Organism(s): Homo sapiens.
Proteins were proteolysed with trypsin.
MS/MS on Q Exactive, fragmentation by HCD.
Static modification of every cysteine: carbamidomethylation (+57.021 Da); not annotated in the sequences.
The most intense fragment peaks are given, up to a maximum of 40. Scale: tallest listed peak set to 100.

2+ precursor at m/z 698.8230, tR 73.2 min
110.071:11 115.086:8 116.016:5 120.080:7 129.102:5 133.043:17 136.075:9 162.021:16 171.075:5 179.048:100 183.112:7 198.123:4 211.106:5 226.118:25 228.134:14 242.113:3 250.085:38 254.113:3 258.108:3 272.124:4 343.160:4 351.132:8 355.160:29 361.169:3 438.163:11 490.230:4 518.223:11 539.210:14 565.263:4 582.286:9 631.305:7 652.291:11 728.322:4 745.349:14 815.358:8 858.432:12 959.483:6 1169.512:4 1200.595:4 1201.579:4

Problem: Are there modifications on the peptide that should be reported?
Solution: No, none.

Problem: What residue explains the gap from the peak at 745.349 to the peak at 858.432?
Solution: Spacing 113.083 -> leucine or isoleucine (L/I), residue mass 113.084.

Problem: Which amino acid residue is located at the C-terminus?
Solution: C, cysteine.

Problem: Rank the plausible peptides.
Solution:
1) LNPQEYLTSTAC, 0.99

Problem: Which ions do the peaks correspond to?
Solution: 179.05: y1, 250.09: y2, 355.16: internal PQE, 226.12: internal PQ, 133.04: C(cam) immonium, 228.13: b2, 745.35: b6, 539.21: y5, 858.43: b7, 652.29: y6, 438.16: y4, 518.22: internal PQEY, 136.08: Y immonium, 582.29: b5, 351.13: y3, 815.36: y7, 631.31: internal PQEYL, 959.48: b8, 211.11: b2-NH3, 198.12: internal PQ-CO, 565.26: b5-NH3, 728.32: b6-NH3, 1200.60: b11-H2O, 1169.51: y10, 1201.58: b11-NH3, 258.11: internal QE, 361.17: internal TSTA

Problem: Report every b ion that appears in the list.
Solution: b2, b5, b6, b7 and b8.

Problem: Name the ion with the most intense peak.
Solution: The annotation at m/z 179.048 is y1, which stands for the last residue (C), charge 1+.